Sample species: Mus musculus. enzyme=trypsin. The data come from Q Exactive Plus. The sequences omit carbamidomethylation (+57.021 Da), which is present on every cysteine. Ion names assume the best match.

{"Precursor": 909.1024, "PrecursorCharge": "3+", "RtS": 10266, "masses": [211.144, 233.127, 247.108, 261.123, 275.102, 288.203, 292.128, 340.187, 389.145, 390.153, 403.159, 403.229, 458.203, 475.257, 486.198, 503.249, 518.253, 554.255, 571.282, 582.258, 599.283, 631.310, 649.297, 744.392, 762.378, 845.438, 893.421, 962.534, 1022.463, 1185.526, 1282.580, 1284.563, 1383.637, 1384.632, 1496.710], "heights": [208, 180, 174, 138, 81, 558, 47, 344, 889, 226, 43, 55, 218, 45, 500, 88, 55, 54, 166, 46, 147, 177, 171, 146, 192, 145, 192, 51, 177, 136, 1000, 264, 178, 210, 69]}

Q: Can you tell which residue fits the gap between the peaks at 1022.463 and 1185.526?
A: They sit 163.063 apart, and that matches tyrosine (Y) (residue mass 163.063).

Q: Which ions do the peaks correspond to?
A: y2 at 288.203, y3 at 403.229, y4 at 518.253, y5 at 649.297, y6 at 762.378, y7 at 893.421, y8 at 1022.463, y9 at 1185.526, y10 at 1282.580, y11 at 1383.637, y12 at 1496.710, b2 at 275.102, b3 at 389.145, b4 at 486.198, b5 at 599.283, b5-NH3 at 582.258, a2 at 247.108, a4 at 458.203, a5 at 571.282, internal-PL at 211.144, internal-PY-CO at 233.127, internal-PY at 261.123, internal-YQ at 292.128, internal-PIE at 340.187, internal-LTPY at 475.257, internal-PIEY at 503.249, internal-PIEYQ at 631.310, internal-PIEYQL at 744.392, y11 M+1 at 1384.632

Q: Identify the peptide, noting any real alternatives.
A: (pyro)-QYNPLPIEYQLTPYEMLMDDIR, 99%

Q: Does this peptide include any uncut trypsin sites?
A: None present.

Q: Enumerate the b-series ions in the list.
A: b2, b3, b4 and b5.

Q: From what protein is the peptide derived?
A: Protein spire homolog 1 (Spire1, Q52KF3), residues 135 to 156.